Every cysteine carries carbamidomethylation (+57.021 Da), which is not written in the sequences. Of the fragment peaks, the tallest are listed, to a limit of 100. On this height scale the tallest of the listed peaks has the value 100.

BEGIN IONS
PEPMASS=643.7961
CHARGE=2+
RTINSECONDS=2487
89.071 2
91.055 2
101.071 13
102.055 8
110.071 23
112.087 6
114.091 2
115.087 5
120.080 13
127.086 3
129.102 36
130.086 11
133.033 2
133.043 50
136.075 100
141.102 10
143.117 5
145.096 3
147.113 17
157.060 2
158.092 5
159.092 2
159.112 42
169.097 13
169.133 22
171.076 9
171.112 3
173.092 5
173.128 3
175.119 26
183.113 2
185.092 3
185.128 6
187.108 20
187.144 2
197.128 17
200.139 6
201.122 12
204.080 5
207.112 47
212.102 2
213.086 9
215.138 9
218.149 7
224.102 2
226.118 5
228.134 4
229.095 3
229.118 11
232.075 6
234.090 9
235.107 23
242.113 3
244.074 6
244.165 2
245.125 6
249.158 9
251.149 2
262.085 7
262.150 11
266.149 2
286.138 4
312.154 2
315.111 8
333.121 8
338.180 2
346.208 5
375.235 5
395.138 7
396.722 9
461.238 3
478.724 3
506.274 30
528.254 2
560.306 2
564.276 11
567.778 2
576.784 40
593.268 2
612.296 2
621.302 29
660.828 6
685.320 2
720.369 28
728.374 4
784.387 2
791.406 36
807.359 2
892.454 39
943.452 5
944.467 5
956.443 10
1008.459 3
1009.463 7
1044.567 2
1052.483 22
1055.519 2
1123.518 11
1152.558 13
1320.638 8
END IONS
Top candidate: YACTAVDMISR
Probability correct: 0.99
Not ruled out: none close
Mods: only the fixed ones
Molecular formula: C53H87N15O18S2
Precursor mass error: -1.4 ppm
Cleavages seen: 10 of 10
Source protein: Glycerol-3-phosphate dehydrogenase, mitochondrial (GPD2, P43304)
Measured neutral mass: 1285.578 Da
Ion assignments:
* 175.119 = y_1+ +R
* 262.150 = y_2+ +S
* 375.235 = y_3+ +I
* 506.274 = y_4+ +M
* 621.302 = y_5+ +D
* 720.369 = y_6+ +V
* 791.406 = y_7+ +A
* 892.454 = y_8+ +T
* 1052.483 = y_9+ +C
* 1123.518 = y_10+ +A
* 235.107 = b_2+ +YA
* 395.138 = b_3+ +C
* 158.092 = y_1-NH3+
* 245.125 = y_2-NH3+
* 207.112 = a_2+
* 286.138 = internal AVD
* 315.111 = internal ACT-H2O
* 333.121 = internal ACT
* 112.087 = imm(R-NH3)
* 133.043 = imm(C(cam))
* 136.075 = imm(Y)

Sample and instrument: Sample origin: Homo sapiens. The experiment used HCD for fragmentation.